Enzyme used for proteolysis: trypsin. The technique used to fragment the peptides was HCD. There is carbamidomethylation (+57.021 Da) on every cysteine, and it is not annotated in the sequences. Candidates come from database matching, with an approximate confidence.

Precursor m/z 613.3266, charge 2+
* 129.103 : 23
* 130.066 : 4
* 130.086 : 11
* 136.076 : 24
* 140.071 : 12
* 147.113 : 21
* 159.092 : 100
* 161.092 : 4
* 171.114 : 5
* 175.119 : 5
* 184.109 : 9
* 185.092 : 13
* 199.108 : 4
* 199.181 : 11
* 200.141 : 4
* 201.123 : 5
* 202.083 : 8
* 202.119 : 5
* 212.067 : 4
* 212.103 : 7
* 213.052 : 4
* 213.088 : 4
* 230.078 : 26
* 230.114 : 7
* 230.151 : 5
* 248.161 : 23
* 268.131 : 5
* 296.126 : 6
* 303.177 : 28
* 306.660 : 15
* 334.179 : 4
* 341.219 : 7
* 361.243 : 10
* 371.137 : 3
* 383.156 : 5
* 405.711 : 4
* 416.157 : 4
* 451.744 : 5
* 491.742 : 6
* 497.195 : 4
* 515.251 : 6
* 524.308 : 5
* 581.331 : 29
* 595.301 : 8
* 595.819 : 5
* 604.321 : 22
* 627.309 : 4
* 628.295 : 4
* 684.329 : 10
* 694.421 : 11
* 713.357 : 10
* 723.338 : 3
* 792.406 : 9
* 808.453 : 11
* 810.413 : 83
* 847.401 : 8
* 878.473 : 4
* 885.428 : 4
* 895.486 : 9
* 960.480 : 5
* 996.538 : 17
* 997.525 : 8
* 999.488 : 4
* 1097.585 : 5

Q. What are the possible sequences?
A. QTTSNIGYLTK
Estimated confidence: 0.99
Alternatives: none in contention

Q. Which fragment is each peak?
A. y(5) at 581.33, imm. Y at 136.08, y(2) at 248.16, y(1)-H2O at 129.10, precursor-H2O²⁺ at 604.32, y(1) at 147.11, y(9) at 996.54, y(1)-NH3 at 130.09, y(7) at 808.45, b(7)-H2O at 684.33, y(3) at 361.24, y(8) at 895.49, b(8)-H2O at 847.40, b(2)-H2O at 212.10, b(2) at 230.11, y(2)-H2O at 230.15, y(4) at 524.31, a(2) at 202.12, b(9)-H2O at 960.48, y(10) at 1097.59, b(2)-NH3 at 213.09, b(6)-NH3 at 628.30, int(IGY) at 334.18, b(6)-H2O at 627.31

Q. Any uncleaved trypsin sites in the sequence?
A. None were missed.

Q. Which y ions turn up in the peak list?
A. y1, y2, y3, y4, y5, y7, y8, y9 and y10.

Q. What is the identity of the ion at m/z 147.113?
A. The signal at m/z 147.113 corresponds to y(1), namely the last residue (K), charge 1+.

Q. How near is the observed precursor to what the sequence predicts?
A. The error is +3.0 ppm relative to the theoretical m/z of 613.3248.